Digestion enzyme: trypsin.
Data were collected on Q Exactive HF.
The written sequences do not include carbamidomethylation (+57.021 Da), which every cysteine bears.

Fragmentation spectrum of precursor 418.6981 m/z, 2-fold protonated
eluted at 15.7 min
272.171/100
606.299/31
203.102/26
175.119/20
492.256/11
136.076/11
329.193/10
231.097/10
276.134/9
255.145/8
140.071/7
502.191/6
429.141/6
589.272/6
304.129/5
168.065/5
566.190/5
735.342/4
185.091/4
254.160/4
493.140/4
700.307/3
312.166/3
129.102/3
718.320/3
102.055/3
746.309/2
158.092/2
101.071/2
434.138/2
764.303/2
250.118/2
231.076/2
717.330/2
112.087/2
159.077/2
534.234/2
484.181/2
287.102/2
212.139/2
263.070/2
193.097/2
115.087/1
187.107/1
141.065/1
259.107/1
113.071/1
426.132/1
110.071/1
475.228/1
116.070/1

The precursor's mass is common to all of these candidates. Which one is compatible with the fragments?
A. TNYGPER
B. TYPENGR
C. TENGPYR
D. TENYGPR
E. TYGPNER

D. Per candidate, the matched b and y ions number 2 for A, 3 for B, 5 for C, 7 for D and 2 for E.

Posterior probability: 99%
Interpreted peaks:
* 102.055 = immonium E
* 112.087 = immonium R-NH3
* 136.076 = immonium Y
* 158.092 = y1-NH3
* 175.119 = y1
* 203.102 = a2
* 231.097 = b2
* 254.160 = y2-H2O
* 255.145 = y2-NH3
* 272.171 = y2
* 312.166 = y3-NH3
* 329.193 = y3
* 475.228 = y4-NH3
* 492.256 = y4
* 589.272 = y5-NH3
* 606.299 = y5
* 717.330 = y6-H2O
* 718.320 = y6-NH3
* 735.342 = y6